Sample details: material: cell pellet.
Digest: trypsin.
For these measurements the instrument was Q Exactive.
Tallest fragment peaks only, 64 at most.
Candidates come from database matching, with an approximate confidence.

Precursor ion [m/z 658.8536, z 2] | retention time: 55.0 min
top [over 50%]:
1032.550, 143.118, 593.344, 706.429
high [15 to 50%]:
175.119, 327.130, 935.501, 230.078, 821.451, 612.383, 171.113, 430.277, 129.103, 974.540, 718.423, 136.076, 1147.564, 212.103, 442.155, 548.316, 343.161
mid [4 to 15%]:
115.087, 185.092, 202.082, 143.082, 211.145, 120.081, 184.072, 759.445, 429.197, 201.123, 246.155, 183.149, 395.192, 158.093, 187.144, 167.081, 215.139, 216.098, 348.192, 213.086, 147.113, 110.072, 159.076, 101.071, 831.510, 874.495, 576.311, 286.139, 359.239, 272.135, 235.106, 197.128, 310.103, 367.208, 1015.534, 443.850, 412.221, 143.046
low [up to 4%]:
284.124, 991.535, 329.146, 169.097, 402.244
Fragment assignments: imm(F) = 120.08 | y(1)-NH3 = 158.09 | y(1) = 175.12 | a(2) = 202.08 | b(2) = 230.08 | y(2)-NH3 = 272.14 | b(3) = 343.16 | y(3) = 402.24 | y(5) = 612.38 | y(6) = 759.45 | y(8) = 974.54
Proposed peptide: NDITNFPIINR, near certain, 99%
Elemental formula: C58H93N17O18; Calculated monoisotopic mass: 1315.6884 Da; Precursor error: +3.2 ppm; Bonds covered: 6 of 10; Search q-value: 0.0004; Neutral mass: 1315.693 Da; Residues the ladder does not order: N1-D2, T4-N5, P7-I8, I9-N10
Probably mixed in: AVDPNDIYALAR/2 at m/z 659.35, with b(2) = 171.11 | y(2) = 246.16 | b(3) = 286.14 | y(3) = 359.24 | y(4) = 430.28 | y(5) = 593.34 | y(6) = 706.43 | y(7) = 821.45 | y(9) = 1032.55